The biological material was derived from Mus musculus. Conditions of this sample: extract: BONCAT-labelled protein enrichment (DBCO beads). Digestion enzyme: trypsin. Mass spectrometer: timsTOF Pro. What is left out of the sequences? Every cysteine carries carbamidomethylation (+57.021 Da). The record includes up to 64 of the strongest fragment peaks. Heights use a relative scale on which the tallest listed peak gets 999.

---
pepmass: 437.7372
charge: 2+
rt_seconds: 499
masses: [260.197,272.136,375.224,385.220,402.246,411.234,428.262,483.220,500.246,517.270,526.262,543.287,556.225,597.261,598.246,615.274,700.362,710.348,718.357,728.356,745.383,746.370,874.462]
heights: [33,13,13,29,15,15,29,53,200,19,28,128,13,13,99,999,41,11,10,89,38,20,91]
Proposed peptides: {"RDLDDLK": "almost certain, 99%"}
Molecular formula: C36H63N11O14
Monoisotopic mass: 873.4556 Da
Intensity explained: 85%
Taxon: Mus musculus
Precursor neutral mass: 873.460 Da
Fragment matches: 615.27 = b5, 500.25 = b4, 598.25 = b5-NH3, 874.46 = prec, 728.36 = b6, 483.22 = b4-NH3, 700.36 = a6, 260.20 = y2, 385.22 = b3, 272.14 = b2, 375.22 = y3, 597.26 = b5-H2O, 710.35 = b6-H2O, 718.36 = y6